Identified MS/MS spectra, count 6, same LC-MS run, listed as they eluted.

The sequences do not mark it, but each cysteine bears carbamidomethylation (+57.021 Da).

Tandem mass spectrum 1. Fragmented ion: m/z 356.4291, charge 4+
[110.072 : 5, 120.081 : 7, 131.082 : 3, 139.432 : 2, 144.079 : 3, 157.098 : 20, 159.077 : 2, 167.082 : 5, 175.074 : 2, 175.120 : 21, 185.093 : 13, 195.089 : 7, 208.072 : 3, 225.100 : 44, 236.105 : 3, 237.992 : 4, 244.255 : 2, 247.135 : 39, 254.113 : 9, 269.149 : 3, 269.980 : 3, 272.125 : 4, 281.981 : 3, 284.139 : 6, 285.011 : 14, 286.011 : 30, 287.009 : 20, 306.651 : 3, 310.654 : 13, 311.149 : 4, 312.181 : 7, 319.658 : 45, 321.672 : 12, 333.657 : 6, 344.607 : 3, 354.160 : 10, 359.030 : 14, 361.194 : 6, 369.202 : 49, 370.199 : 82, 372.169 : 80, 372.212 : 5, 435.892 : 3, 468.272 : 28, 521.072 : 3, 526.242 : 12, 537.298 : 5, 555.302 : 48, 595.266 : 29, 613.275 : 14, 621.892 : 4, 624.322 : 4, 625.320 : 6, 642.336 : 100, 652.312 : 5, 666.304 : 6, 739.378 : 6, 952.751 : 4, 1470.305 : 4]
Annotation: y1 = 175.120 | y2 = 312.181 | y3 = 369.202 | y4 = 468.272 | y5 = 555.302 | y6 = 642.336 | y6(2+) = 321.672 | y7(2+) = 370.199 | y7(3+) = 247.135 | b2 = 225.100 | b3 = 372.169 | b5 = 526.242 | b6 = 613.275 | y5-H2O = 537.298 | y5-H2O(2+) = 269.149 | y6-H2O = 624.322 | y7-H2O(2+) = 361.194 | b3-H2O = 354.160 | b6-H2O = 595.266 | b7-H2O = 666.304 | b7-H2O(2+) = 333.657 | int. SA-CO = 131.082 | int. VG = 157.098 | int. SA = 159.077 | int. PS-H2O = 167.082 | int. SS = 175.074 | int. PS = 185.093 | int. GH = 195.089 | int. PSS-H2O = 254.113 | int. PSS = 272.125 | imm(H) = 110.072 | imm(F) = 120.081
Putative peptide: SHFPGSAPSSVGHR (99%)
Elemental formula: C61H91N21O19
Bond coverage: 11 of 13
Protein's organism: Homo sapiens

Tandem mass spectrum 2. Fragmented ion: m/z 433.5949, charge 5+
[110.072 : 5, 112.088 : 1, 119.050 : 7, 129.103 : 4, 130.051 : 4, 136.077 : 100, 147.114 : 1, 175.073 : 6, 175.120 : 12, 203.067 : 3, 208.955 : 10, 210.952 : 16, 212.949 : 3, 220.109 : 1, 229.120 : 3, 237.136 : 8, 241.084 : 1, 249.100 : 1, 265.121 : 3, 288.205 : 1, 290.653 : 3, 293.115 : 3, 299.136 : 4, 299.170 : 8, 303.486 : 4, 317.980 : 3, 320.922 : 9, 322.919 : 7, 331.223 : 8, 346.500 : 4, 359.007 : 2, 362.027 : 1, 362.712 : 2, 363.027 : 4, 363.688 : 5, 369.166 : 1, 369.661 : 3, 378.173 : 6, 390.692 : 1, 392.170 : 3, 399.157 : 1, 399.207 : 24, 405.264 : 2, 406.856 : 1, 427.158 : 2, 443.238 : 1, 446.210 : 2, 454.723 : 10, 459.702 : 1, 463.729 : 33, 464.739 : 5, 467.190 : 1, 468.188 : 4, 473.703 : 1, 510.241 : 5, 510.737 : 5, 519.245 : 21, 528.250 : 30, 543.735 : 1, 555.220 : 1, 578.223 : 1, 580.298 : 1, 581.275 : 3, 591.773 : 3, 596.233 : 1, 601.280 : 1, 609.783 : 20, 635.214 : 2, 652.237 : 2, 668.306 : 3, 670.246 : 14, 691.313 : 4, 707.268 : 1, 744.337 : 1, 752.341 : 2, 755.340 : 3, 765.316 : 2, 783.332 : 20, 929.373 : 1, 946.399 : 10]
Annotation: y1 = 175.120 | y2 = 331.223 | y4(2+) = 299.170 | y5(2+) = 363.688 | y6(2+) = 399.207 | y7(2+) = 463.729 | y8(2+) = 528.250 | y9(2+) = 609.783 | y9(3+) = 406.856 | y10(2+) = 691.313 | b2 = 203.067 | b4 = 427.158 | b6 = 670.246 | b7 = 783.332 | b7(2+) = 392.170 | b8 = 946.399 | b8(2+) = 473.703 | y3-NH3 = 443.238 | y4-NH3 = 580.298 | y4-NH3(2+) = 290.653 | y6-NH3(2+) = 390.692 | y7-H2O(2+) = 454.723 | y8-H2O(2+) = 519.245 | b6-H2O = 652.237 | b7-H2O = 765.316 | b8-NH3 = 929.373 | a2 = 175.073 | a7 = 755.340 | int. YE-CO = 265.121 | int. YE = 293.115 | int. EAEH = 467.190 | int. SHNE = 468.188 | imm(H) = 110.072 | imm(R-NH3) = 112.088 | imm(Y) = 136.077
Putative peptide: DSSHNELYYEEAEHERR (99%)
Elemental formula: C90H130N28O35
Bond coverage: 12 of 16
Protein's organism: Homo sapiens

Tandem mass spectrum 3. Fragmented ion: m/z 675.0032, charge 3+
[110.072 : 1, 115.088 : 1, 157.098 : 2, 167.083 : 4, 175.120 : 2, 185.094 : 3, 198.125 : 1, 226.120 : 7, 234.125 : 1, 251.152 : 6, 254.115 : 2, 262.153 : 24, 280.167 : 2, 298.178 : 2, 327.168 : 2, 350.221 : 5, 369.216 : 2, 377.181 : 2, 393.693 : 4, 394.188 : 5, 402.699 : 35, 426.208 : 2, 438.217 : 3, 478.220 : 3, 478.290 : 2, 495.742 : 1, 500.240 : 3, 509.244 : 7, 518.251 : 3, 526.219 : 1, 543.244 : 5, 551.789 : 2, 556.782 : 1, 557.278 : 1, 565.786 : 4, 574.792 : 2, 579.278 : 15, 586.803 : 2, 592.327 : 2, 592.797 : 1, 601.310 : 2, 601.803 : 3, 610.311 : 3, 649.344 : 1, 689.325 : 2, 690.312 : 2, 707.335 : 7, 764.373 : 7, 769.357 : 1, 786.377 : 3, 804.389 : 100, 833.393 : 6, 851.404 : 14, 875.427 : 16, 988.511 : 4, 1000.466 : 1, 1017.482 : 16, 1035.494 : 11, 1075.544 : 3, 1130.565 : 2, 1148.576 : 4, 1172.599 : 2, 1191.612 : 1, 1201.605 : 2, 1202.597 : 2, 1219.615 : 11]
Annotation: y1 = 175.120 | y2 = 262.153 | y3 = 377.181 | y5 = 579.278 | y6 = 707.335 | y7 = 804.389 | y7(2+) = 402.699 | y8 = 875.427 | y8(2+) = 438.217 | y9 = 988.511 | y10 = 1075.544 | y11 = 1172.599 | y11(2+) = 586.803 | b2 = 251.152 | b3 = 350.221 | b5 = 592.327 | b6 = 649.344 | b7 = 764.373 | b8 = 851.404 | b8(2+) = 426.208 | b10 = 1035.494 | b10(2+) = 518.251 | b11 = 1148.576 | b11(2+) = 574.792 | b12 = 1219.615 | b12(2+) = 610.311 | y6-H2O = 689.325 | y6-NH3 = 690.312 | y7-H2O = 786.377 | y7-H2O(2+) = 393.693 | y7-NH3(2+) = 394.188 | b8-H2O = 833.393 | b10-H2O = 1017.482 | b10-H2O(2+) = 509.244 | b11-H2O = 1130.565 | b11-H2O(2+) = 565.786 | b12-H2O = 1201.605 | b12-NH3 = 1202.597 | b12-H2O(2+) = 601.310 | b12-NH3(2+) = 601.803 | a12 = 1191.612 | int. SP-CO = 157.098 | int. SP-H2O = 167.083 | int. SP = 185.094 | int. PQ-CO = 198.125 | int. PQ = 226.120 | int. PSL-H2O = 280.167 | int. PSL = 298.178 | int. PQT = 327.168 | int. PSLA = 369.216 | int. PQTTD = 543.244 | imm(H) = 110.072
Putative peptide: LHVQNGDSPSLAPQTTDSR (99%)
Elemental formula: C83H135N27O32
Bond coverage: 15 of 18
Protein's organism: Homo sapiens

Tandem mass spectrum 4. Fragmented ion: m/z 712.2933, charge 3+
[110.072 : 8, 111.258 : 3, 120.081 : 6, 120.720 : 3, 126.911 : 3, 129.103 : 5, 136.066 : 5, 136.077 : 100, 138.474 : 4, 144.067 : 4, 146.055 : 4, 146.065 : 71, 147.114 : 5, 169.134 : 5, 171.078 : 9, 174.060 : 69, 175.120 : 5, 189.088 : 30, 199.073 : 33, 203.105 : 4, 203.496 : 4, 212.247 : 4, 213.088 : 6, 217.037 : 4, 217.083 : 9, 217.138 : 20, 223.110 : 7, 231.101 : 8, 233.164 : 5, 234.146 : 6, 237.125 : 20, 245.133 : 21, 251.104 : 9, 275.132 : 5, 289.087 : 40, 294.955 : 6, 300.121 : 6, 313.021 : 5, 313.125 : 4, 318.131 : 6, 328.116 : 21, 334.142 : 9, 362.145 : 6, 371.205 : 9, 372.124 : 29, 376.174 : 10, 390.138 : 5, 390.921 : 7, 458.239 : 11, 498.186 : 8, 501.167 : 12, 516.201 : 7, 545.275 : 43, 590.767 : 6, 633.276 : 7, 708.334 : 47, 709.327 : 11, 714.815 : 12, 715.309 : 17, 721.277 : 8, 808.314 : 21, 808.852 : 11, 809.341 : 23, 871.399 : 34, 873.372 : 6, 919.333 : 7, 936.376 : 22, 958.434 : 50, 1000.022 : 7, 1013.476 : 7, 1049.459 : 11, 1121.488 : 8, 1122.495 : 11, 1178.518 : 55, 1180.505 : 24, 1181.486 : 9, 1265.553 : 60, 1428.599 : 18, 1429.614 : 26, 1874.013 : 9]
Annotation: y1 = 147.114 | y2 = 234.146 | y3 = 371.205 | y4 = 458.239 | y5 = 545.275 | y6 = 708.334 | y7 = 871.399 | y8 = 958.434 | y9 = 1121.488 | y10 = 1178.518 | y11 = 1265.553 | y11(2+) = 633.276 | y12(2+) = 714.815 | y14(2+) = 808.852 | y15(2+) = 873.372 | b1 = 174.060 | b2 = 289.087 | b3 = 390.138 | y1-H2O = 129.103 | b3-H2O = 372.124 | b4-H2O = 501.167 | a1 = 146.065 | a3 = 362.145 | int. ST-H2O = 171.078 | int. ST = 189.088 | int. DT-H2O = 199.073 | int. TE-CO = 203.105 | int. TE-H2O = 213.088 | int. DT = 217.083 | int. YS-CO = 223.110 | int. TE = 231.101 | int. YS = 251.104 | int. TES-H2O = 300.121 | int. TES = 318.131 | imm(H) = 110.072 | imm(Y) = 136.077 | y9 13C = 1122.495
Putative peptide: (+42.01)-MDTESTYSGYSYYSSHSK (99%)
Elemental formula: C92H127N21O36S
Bond coverage: 16 of 17
Protein's organism: Homo sapiens

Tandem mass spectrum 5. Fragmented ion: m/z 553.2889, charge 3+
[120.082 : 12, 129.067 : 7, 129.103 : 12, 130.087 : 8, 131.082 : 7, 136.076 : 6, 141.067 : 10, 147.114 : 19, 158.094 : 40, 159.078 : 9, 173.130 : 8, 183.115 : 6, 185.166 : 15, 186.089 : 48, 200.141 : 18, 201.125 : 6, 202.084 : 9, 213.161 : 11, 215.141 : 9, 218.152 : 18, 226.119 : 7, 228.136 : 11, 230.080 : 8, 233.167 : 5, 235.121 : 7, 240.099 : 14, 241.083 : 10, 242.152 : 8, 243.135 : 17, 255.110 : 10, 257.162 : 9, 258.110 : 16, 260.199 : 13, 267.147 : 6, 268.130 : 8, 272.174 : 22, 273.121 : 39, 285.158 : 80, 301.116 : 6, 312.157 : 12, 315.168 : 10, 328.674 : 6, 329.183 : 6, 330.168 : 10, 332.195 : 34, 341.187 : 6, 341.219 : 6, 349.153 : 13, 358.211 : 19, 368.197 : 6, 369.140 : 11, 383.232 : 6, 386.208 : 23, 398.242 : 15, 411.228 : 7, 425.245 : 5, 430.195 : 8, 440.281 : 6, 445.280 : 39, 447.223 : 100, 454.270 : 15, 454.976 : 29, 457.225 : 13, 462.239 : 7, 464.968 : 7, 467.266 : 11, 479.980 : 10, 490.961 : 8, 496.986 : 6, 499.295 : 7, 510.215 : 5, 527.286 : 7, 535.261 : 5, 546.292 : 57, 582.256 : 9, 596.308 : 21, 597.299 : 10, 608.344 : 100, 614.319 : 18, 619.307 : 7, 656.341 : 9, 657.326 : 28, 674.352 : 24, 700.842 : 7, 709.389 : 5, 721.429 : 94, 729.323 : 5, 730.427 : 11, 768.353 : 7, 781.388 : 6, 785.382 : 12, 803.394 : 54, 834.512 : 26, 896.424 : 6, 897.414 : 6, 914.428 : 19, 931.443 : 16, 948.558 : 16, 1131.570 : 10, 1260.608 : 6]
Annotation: y1 = 147.114 | y2 = 218.152 | y3 = 332.195 | y4 = 447.223 | y5 = 546.292 | y6 = 674.352 | y7 = 803.394 | y10 = 1131.570 | y11 = 1260.608 | b2 = 186.089 | b3 = 285.158 | b4 = 398.242 | b5 = 527.286 | b6 = 614.319 | y1-H2O = 129.103 | y1-NH3 = 130.087 | y2-H2O = 200.141 | y2-NH3 = 201.125 | y3-NH3 = 315.168 | y4-NH3 = 430.195 | y6-NH3 = 657.326 | y7-H2O = 785.382 | y8-NH3 = 914.428 | y8-H2O(2+) = 457.225 | b3-H2O = 267.147 | b3-NH3 = 268.130 | b6-H2O = 596.308 | b7-H2O = 709.389 | a2 = 158.094 | a3 = 257.162 | int. VI-CO = 185.166 | int. N(+0.98)N-CO = 202.084 | int. VI = 213.161 | int. IE-CO = 215.141 | int. QV = 228.136 | int. N(+0.98)N = 230.080 | int. QE-H2O = 240.099 | int. LQ = 242.152 | int. IE = 243.135 | int. QE = 258.110 | int. N(+0.98)NA = 301.116 | int. IES-H2O = 312.157 | int. SLQ = 329.183 | int. IES = 330.168
Putative peptide: NAVIESLQEQVN(+0.98)NAK (95%)
Elemental formula: C69H116N20O27
Bond coverage: 12 of 14
Protein's organism: Homo sapiens

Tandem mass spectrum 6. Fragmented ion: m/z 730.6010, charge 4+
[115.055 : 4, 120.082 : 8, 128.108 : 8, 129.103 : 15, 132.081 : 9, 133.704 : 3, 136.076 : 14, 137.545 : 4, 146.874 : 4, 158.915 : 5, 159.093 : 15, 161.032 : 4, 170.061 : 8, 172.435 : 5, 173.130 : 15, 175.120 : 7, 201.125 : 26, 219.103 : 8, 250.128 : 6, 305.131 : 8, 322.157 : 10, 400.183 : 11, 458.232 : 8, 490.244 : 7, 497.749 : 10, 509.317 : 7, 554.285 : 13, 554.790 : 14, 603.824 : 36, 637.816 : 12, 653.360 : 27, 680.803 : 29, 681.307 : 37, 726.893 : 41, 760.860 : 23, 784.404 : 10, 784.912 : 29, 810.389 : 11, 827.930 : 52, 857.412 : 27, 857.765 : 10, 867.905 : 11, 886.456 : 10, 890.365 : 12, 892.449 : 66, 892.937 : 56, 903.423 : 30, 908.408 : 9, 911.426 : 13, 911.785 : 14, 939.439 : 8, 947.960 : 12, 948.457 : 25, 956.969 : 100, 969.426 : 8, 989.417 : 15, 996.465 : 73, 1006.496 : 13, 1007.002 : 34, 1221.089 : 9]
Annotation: y1 = 175.120 | y8(2+) = 497.749 | y9(2+) = 554.285 | y10(2+) = 603.824 | y11(2+) = 653.360 | y12(2+) = 726.893 | y13(2+) = 784.404 | y14(2+) = 827.930 | y15(2+) = 892.449 | y16(2+) = 956.969 | y17(2+) = 1006.496 | y21(2+) = 1221.089 | y16-H2O(2+) = 947.960 | y16-NH3(2+) = 948.457 | b7-NH3 = 890.365 | a2 = 322.157 | imm(F) = 120.082 | imm(Y) = 136.076 | imm(W) = 159.093 | y9(2+) 13C = 554.790 | y13(2+) 13C = 784.912 | y17(2+) 13C = 1007.002
Putative peptide: WYKDGQEVEESDFVVLENEGPHRR at M+1 (90%)
Elemental formula: C128H188N36O43
Bond coverage: 12 of 23
Protein's organism: Homo sapiens

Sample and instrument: Origin (species): Homo sapiens. Peptides were produced with trypsin as the protease. Frag. method: HCD.